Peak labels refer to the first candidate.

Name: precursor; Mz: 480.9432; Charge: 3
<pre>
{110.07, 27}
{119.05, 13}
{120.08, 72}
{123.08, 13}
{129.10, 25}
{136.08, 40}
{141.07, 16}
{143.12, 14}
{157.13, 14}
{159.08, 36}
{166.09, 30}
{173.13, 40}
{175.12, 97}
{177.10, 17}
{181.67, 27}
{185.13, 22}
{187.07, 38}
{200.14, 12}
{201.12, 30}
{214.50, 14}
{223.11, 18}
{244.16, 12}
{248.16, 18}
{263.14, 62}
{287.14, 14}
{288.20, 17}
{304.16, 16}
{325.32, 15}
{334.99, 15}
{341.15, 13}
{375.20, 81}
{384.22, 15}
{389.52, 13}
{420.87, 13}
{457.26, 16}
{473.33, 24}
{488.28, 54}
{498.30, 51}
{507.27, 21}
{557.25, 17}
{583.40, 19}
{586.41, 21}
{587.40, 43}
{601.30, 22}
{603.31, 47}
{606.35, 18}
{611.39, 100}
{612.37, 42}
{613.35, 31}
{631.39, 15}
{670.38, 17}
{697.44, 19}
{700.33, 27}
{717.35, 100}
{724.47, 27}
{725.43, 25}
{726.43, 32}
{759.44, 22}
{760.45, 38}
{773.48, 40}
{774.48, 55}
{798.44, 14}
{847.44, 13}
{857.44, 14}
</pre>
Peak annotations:
| m/z | ion |
|---|---|
| 175.12 | y1 |
| 304.16 | y2 |
| 375.20 | y3 |
| 488.28 | y4 |
| 603.31 | y5 |
| 717.35 | y6 |
| 498.30 | b5 |
| 611.39 | b6 |
| 724.47 | b7 |
| 287.14 | y2-NH3 |
| 700.33 | y6-NH3 |
| 384.22 | internal-QAAI |
Shortlist:
  KVQAAIINDLAER (99%)
Modifications: none
Precursor error: -1.3 ppm
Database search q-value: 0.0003
Protein's organism: Mycobacterium tuberculosis
Measured neutral mass: 1439.808 Da

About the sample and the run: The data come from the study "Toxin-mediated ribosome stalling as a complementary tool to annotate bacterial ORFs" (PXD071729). Sample: Mycobacterium tuberculosis H37Rv. Proteins were proteolysed with trypsin. Instrument = Orbitrap Eclipse.